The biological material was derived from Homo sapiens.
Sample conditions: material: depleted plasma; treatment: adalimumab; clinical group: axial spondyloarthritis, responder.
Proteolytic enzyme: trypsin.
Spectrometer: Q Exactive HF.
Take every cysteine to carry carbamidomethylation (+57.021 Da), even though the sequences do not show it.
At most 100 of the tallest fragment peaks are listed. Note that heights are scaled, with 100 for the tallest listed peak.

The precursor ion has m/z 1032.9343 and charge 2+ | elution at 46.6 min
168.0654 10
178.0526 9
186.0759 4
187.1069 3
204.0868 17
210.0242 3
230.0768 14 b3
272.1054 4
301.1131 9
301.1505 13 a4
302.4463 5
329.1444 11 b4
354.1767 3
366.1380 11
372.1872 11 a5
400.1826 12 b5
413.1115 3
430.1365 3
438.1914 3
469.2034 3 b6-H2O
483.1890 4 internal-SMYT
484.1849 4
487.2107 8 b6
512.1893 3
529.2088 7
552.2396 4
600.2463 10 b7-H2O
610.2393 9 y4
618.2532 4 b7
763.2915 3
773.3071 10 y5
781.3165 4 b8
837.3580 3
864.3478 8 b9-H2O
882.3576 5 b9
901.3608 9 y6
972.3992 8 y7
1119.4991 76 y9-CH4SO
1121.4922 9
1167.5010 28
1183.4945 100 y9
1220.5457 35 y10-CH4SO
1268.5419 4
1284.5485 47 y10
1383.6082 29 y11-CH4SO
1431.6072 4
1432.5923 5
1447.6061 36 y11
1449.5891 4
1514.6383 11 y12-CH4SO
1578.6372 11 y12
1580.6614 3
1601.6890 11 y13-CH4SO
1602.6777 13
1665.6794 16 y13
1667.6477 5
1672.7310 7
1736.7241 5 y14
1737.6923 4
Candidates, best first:
- GGDVASMYTPNAQYCQM[Oxidation]R (confidence 99%)
Mods: oxidation on M17; Chemical formula: C84H129N25O30S3; Calculated monoisotopic mass: 2063.8499 Da; Bond coverage: 11 of 17; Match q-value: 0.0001; Protein match: Plasma kallikrein (KLKB1, P03952); Observed mass: 2063.854 Da